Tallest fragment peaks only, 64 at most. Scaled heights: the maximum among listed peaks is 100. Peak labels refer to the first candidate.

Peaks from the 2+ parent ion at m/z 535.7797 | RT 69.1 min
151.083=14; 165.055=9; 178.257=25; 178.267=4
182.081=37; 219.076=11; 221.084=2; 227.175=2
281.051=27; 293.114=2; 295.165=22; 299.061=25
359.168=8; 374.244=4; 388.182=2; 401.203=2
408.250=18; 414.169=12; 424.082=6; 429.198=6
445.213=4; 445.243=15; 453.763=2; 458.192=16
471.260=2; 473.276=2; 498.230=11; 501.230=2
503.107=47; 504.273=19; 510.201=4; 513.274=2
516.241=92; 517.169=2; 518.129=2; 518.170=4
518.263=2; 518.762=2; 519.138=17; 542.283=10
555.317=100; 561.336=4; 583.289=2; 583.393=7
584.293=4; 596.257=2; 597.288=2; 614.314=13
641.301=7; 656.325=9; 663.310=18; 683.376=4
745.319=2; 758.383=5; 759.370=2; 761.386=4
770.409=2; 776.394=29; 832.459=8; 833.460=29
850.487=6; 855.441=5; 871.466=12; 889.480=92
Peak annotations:
mz,ion
182.081,y1
295.165,y2
408.250,y3
429.198,b4
663.310,b6
776.394,b7
889.480,b8
445.243,b8(2+)
758.383,b7-18
871.466,b8-18
401.203,a4
Ranking:
  DEIAPHIIY, probability 0.85
  EYQNKLIY, probability 0.10
Modifications: none | Formula: C50H75N11O15 | Precursor error: +0.4 ppm | Bonds covered: 4 of 8 | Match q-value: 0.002 | Protein: Succinyl-CoA:glutarate CoA-transferase (SUGCT, Q9HAC7) | Protein's organism: Homo sapiens | Order not shown by the fragments: D1-A4, P5-H6

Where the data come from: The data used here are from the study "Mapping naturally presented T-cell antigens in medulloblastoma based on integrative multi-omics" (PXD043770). Biological source: Homo sapiens. Digestion: none; peptides measured without protease treatment. The spectra come from Orbitrap Fusion Lumos, and fragmentation was by CID.